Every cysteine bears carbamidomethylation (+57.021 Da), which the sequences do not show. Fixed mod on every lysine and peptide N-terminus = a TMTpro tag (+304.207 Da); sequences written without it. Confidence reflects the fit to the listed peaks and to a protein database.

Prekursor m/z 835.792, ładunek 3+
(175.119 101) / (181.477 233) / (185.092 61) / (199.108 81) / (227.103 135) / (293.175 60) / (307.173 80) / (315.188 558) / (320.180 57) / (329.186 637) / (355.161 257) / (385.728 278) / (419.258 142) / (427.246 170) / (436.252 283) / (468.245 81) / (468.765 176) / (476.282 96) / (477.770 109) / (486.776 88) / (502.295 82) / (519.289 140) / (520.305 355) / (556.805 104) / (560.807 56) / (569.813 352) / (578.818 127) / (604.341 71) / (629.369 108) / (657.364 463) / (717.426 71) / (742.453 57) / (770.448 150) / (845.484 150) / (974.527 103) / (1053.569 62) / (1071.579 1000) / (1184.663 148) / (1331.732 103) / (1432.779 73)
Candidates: {"NTHITTTTFIPEQIQTLSR": 0.99}
Chemical formula: C104[13C]7H182N28[15N]2O35 | Calculated mass: 2504.3559 Da | Neutral mass: 2504.354 Da
Fragment annotation:
y9	1071.579
b3++	329.186
b3	657.364
b2	520.305
b5++	436.252
b4++	385.728
int PEQ	355.161
b5-H2O++	427.246
b4	770.448
y7	845.484
y10	1184.663
b1	419.258
int PE	227.103
b8-H2O++	578.818
b6-H2O++	477.770
a3	629.369
y11	1331.732
y8	974.527
y1	175.119
y4	476.282
b6++	486.776
b2-H2O	502.295
int PE-CO	199.108
int IPEQ	468.245
y12	1432.779
y5	604.341
y6	717.426
y9-H2O	1053.569
b3-H2O++	320.180
a4	742.453

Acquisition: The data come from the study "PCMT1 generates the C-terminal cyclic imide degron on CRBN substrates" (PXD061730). Organisms in this study: Homo sapiens and Mus musculus. Conditions of this sample: run type: fraction series; material: hippocampus; tmt channels: wild type and Crbn knockout mice (4 each); fraction: 7. Protease: trypsin. The instrument in this experiment was Orbitrap Eclipse; ions were fragmented by HCD.